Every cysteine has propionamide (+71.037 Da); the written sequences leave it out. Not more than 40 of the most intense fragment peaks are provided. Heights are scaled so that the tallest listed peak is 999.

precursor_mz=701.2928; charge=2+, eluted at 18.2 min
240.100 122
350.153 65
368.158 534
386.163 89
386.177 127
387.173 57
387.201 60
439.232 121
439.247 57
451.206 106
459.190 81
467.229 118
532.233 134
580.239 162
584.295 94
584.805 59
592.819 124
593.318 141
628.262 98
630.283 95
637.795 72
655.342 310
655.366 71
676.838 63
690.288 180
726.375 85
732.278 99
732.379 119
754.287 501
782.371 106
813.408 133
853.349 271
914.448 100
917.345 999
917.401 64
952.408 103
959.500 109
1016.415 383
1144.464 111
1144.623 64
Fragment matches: y4 580.24, y5 754.29, y6 917.35, y7 1016.42, y8 1144.46, b3 386.16, y3-CH4SO 387.20, y5-CH4SO 690.29, y6-CH4SO 853.35, y9-NH3++ 628.26, b2-H2O 240.10, b3-H2O 368.16, b4-H2O 467.23, b5-H2O 630.28
Proposed peptide: EQQVYCEEM[+15.9949]R - 99%
Formula: C56H88N16O22S2
Calculated mass: 1400.5701 Da
Explained intensity: 58%
Bond coverage: 5 of 9
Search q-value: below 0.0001

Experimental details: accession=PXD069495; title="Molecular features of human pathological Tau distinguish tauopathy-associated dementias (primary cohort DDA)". Sample source (organism): Homo sapiens. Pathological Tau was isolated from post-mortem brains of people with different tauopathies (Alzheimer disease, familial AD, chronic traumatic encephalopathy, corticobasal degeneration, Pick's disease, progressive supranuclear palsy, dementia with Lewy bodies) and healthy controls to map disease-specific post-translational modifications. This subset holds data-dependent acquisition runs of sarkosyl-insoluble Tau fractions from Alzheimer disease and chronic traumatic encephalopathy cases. Enzyme: trypsin. Spectra were acquired on timsTOF Pro.